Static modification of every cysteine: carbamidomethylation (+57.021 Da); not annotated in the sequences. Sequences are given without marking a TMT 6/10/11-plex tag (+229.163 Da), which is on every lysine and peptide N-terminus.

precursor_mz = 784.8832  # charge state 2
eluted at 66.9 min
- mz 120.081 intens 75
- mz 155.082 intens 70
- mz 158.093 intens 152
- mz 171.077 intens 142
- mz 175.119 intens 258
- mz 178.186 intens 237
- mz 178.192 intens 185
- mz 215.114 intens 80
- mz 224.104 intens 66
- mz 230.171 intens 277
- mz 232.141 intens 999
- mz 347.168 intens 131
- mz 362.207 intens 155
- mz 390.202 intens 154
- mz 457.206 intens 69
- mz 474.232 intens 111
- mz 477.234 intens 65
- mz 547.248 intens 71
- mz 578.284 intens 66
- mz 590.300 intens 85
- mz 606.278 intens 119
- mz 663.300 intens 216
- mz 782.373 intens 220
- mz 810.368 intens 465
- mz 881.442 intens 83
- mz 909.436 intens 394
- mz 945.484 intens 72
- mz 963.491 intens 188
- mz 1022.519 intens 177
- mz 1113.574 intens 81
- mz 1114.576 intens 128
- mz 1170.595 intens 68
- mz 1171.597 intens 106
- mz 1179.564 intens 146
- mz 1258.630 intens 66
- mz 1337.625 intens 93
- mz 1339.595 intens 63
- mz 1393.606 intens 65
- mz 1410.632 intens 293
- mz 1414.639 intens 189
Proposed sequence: CSEGFVLAEDGR
Certainty: confident
Modifications: only the fixed ones
Chemical formula: C63[13C]4H106N17[15N]O23S
Calculated mass: 1567.7503 Da
Precursor mass error: +1.0 ppm
Share of listed intensity explained: 70%
Backbone bonds with an ion: 10 of 11
From protein: Matrilin-2 (MATN2, O00339)
Location: 633-644
Species: Homo sapiens
Residues whose order the peaks leave open: A8-E9
Peaks accounted for: 175.119 [y1] | 232.141 [y2] | 347.168 [y3] | 547.248 [y5] | 963.491 [y9] | 1179.564 [y11] | 390.202 [b1] | 477.234 [b2] | 606.278 [b3] | 663.300 [b4] | 810.368 [b5] | 909.436 [b6] | 1022.519 [b7] | 1337.625 [b10] | 158.093 [y1-NH3] | 215.114 [y2-NH3] | 945.484 [y9-H2O] | 362.207 [a1] | 578.284 [a3] | 782.373 [a5] | 881.442 [a6] | 120.081 [Imm-F] | 230.171 [cleaved tag]

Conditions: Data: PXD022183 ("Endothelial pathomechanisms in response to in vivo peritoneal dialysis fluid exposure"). The biological source of the sample is Homo sapiens. Enzyme used for proteolysis: trypsin. The fragmentation method was HCD, and the measurements were made on Q Exactive.